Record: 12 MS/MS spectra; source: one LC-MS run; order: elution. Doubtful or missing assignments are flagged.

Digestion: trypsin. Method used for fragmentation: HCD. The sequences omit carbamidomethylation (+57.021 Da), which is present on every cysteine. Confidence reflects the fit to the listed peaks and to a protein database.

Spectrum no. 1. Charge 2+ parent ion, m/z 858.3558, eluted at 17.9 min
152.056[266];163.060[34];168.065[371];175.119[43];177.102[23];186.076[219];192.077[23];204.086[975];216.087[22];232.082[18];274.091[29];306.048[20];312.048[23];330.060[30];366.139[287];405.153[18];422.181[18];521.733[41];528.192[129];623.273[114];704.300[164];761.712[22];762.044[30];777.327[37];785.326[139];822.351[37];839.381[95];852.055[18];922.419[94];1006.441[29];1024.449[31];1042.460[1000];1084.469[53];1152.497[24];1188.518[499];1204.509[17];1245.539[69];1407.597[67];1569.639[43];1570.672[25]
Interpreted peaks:
- 175.119: y1
- 422.181: y3
- 405.153: y3-17
- 177.102: a2
- 168.065: HexNAc-2H2O
- 186.076: HexNAc-H2O
- 204.086: HexNAc
- 366.139: HexHexNAc
- 521.733: Y1^2
- 528.192: Hex2HexNAc
- 623.273: Y2^2
- 704.300: Y3^2
- 785.326: Y4^2
- 839.381: Y0
- 1042.460: Y1
- 1188.518: Y1+Fuc
- 1245.539: Y2
- 1407.597: Y3
- 1569.639: Y4
Ranked matches:
1. GFVN[Glycan:HexNAc2Hex2Fuc1]CSR (90%)
Modifications: an N-glycan of composition HexNAc2Hex2Fuc1 on N4
Elemental formula: C68H110N14O35S
Precursor error: -0.5 ppm
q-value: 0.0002

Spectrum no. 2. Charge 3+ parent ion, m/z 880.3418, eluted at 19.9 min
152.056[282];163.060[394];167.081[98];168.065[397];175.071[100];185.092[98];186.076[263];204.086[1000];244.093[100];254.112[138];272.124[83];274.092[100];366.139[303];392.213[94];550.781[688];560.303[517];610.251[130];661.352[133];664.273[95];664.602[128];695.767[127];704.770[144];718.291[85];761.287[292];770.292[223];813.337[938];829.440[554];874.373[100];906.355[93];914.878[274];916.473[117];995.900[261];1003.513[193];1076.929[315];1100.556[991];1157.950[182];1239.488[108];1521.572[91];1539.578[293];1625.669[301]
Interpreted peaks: -
Ranked matches: unidentified

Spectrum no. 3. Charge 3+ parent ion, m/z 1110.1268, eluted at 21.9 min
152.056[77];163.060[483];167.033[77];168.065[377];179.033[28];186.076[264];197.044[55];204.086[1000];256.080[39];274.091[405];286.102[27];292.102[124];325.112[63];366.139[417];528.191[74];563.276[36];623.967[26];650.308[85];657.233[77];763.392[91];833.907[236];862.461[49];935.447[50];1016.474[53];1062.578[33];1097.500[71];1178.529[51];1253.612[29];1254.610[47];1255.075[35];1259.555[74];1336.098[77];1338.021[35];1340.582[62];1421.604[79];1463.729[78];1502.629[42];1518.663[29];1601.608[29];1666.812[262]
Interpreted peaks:
- 563.276: y5
- 650.308: y6
- 763.392: y7
- 862.461: y8
- 1062.578: y10
- 168.065: HexNAc-2H2O
- 186.076: HexNAc-H2O
- 204.086: HexNAc
- 366.139: HexHexNAc
- 528.191: Hex2HexNAc
- 623.967: Y2^3
- 833.907: Y1^2
- 935.447: Y2^2
- 1016.474: Y3^2
- 1097.500: Y4^2
- 1178.529: Y5^2
- 1463.729: Y0
- 1666.812: Y1
Ranked matches:
1. SENASLVLSSSNQK carrying about 1865 Da of N-glycan of unsettled composition (90%)

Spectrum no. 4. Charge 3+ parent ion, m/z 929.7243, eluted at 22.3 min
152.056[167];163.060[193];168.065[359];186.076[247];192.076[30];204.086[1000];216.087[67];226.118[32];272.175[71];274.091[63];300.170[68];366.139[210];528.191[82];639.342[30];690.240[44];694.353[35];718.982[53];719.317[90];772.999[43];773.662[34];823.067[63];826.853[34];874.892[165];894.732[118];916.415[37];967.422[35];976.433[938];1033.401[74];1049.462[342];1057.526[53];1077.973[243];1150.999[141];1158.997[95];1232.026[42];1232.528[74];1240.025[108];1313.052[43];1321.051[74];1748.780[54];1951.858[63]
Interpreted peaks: -
Ranked matches: no reliable match

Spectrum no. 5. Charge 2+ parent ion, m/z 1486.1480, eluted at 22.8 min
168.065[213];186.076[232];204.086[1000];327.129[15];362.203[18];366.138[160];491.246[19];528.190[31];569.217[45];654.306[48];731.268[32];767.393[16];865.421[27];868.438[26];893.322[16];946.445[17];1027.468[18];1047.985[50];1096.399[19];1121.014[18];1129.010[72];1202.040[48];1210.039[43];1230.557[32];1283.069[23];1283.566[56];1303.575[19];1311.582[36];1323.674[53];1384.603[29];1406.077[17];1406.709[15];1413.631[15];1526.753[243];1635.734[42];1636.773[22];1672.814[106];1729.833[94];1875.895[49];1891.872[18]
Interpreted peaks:
- 362.203: y3
- 491.246: y4
- 654.306: y5
- 767.393: y6
- 868.438: y7
- 168.065: HexNAc-2H2O
- 186.076: HexNAc-H2O
- 204.086: HexNAc
- 366.138: HexHexNAc
- 528.190: Hex2HexNAc
- 865.421: Y2^2
- 946.445: Y3^2
- 1027.468: Y4^2
- 1323.674: Y0
- 1526.753: Y1
- 1672.814: Y1+Fuc
- 1729.833: Y2
- 1875.895: Y2+Fuc
- 1891.872: Y3
Ranked matches:
1. IVN[Glycan:HexNAc5Hex3Fuc1]ETLYENTK (90%)
Modifications: an N-glycan of composition HexNAc5Hex3Fuc1 on N3
Elemental formula: C122H199N19O65
Precursor error: -1.2 ppm
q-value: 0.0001

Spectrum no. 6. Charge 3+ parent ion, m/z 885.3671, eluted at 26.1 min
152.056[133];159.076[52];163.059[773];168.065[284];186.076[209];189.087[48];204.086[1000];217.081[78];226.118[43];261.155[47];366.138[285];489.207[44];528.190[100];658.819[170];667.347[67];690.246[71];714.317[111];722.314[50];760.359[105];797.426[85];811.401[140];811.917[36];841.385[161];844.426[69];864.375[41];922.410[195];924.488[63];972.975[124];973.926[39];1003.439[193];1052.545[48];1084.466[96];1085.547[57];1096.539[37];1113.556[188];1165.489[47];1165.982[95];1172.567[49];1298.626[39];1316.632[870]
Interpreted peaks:
- 261.155: y2
- 159.076: b2
- 722.314: b7-18
- 168.065: HexNAc-2H2O
- 186.076: HexNAc-H2O
- 204.086: HexNAc
- 366.138: HexHexNAc
- 528.190: Hex2HexNAc
- 658.819: Y1^2
- 760.359: Y2^2
- 841.385: Y3^2
- 922.410: Y4^2
- 1003.439: Y5^2
- 1113.556: Y0
- 1316.632: Y1
Ranked matches:
1. SAEGTFFIN[Glycan:HexNAc2Hex7]K (90%)
Modifications: an N-glycan of composition HexNAc2Hex7 on N9
Elemental formula: C109H172N14O61
Precursor error: +0.3 ppm
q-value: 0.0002

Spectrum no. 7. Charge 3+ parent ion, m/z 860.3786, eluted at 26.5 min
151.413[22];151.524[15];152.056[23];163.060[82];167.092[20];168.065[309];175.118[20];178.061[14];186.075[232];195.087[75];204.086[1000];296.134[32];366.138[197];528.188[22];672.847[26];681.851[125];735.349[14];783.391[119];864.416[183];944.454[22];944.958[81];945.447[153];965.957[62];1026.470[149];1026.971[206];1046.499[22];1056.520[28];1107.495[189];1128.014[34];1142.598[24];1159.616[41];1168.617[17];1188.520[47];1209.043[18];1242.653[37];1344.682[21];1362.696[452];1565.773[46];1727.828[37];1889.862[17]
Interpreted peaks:
- 175.118: y1
- 195.087: b2
- 296.134: b3
- 167.092: a2
- 168.065: HexNAc-2H2O
- 186.075: HexNAc-H2O
- 204.086: HexNAc
- 366.138: HexHexNAc
- 528.188: Hex2HexNAc
- 681.851: Y1^2
- 783.391: Y2^2
- 864.416: Y3^2
- 945.447: Y4^2
- 1026.470: Y5^2
- 1159.616: Y0
- 1362.696: Y1
- 1565.773: Y2
- 1727.828: Y3
- 1889.862: Y4
- 1026.971: Y5^2 13C
Ranked matches:
1. GHTLTLN[Glycan:HexNAc3Hex5]FTR (90%)
Modifications: an N-glycan of composition HexNAc3Hex5 on N7
Elemental formula: C105H171N19O55
Precursor error: -1.1 ppm
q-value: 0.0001

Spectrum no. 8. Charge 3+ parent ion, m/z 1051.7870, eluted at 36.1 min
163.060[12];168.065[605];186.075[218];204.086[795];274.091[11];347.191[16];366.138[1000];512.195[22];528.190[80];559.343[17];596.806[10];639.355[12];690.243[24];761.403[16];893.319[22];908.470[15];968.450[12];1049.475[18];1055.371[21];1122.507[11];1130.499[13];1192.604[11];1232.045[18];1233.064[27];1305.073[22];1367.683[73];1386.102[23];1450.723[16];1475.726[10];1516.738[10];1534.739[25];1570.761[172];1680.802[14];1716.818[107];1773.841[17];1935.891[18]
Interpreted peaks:
- 347.191: y3
- 559.343: y5
- 761.403: y7
- 908.470: y8
- 168.065: HexNAc-2H2O
- 186.075: HexNAc-H2O
- 204.086: HexNAc
- 366.138: HexHexNAc
- 528.190: Hex2HexNAc
- 968.450: Y3^2
- 1049.475: Y4^2
- 1130.499: Y5^2
- 1367.683: Y0
- 1570.761: Y1
- 1773.841: Y2
- 1935.891: Y3
Ranked matches:
1. NMTLFSDLVAEK, glycosylated (about 1785 Da of glycan, composition uncertain), taking the precursor as the M+1 isotope peak (90%)

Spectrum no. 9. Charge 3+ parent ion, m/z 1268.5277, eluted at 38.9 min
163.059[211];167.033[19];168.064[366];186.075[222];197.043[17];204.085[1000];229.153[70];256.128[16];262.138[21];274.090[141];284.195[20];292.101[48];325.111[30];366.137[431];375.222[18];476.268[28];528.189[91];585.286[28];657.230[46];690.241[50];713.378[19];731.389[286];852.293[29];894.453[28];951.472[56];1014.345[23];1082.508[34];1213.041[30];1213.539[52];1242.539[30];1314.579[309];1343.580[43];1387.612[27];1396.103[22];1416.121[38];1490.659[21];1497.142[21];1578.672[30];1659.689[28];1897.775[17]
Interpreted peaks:
- 262.138: y2
- 375.222: y3
- 476.268: y4
- 731.389: y7
- 894.453: y8
- 951.472: y9
- 1242.539: y11
- 1490.659: y13
- 284.195: b3
- 713.378: y7-18
- 168.064: HexNAc-2H2O
- 186.075: HexNAc-H2O
- 204.085: HexNAc
- 366.137: HexHexNAc
- 528.189: Hex2HexNAc
- 1213.041: Y0^2
- 1314.579: Y1^2
- 1416.121: Y2^2
- 1497.142: Y3^2
- 256.128: internal PGT
- 585.286: internal PGTTLD
- 1213.539: Y0^2 13C
Ranked matches:
1. LGIYADMGNFTCMGYPGTTLDK plus an N-glycan near 1378 Da; its composition is open (90%)

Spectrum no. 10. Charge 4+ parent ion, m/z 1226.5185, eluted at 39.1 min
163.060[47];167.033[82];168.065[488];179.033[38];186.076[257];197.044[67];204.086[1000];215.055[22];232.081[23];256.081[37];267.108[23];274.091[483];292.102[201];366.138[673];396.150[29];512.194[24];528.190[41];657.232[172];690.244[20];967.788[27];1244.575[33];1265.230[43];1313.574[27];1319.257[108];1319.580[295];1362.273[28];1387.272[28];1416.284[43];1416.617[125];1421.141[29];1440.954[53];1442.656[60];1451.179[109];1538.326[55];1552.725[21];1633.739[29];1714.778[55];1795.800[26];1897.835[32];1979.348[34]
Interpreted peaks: -
Ranked matches: unidentified

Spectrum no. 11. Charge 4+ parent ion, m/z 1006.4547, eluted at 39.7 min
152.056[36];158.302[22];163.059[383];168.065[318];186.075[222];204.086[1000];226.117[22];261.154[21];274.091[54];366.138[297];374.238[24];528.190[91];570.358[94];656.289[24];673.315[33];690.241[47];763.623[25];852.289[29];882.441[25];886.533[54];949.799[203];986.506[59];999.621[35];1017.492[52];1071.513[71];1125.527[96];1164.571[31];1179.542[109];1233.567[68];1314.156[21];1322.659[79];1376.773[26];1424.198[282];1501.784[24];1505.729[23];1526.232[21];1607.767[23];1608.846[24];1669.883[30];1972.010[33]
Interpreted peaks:
- 261.154: y2
- 374.238: y3
- 570.358: y5
- 886.533: y8
- 999.621: y9
- 1376.773: y12
- 1608.846: y14
- 1972.010: y17
- 986.506: y17^2
- 673.315: b6
- 656.289: b6-17
- 168.065: HexNAc-2H2O
- 186.075: HexNAc-H2O
- 204.086: HexNAc
- 366.138: HexHexNAc
- 528.190: Hex2HexNAc
- 949.799: Y1^3
- 1017.492: Y2^3
- 1071.513: Y3^3
- 1125.527: Y4^3
- 1179.542: Y5^3
- 1322.659: Y0^2
- 1424.198: Y1^2
Ranked matches:
1. TSQENISFETMYDVLSTKPVLNK carrying about 1378 Da of N-glycan of unsettled composition (90%)

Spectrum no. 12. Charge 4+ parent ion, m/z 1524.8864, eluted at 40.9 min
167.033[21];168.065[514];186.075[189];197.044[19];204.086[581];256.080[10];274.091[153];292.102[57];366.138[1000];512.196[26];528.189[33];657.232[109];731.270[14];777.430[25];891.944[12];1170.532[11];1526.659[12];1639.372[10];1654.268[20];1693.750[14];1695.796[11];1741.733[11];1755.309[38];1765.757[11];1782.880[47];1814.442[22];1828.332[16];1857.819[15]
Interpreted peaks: -
Ranked matches: none found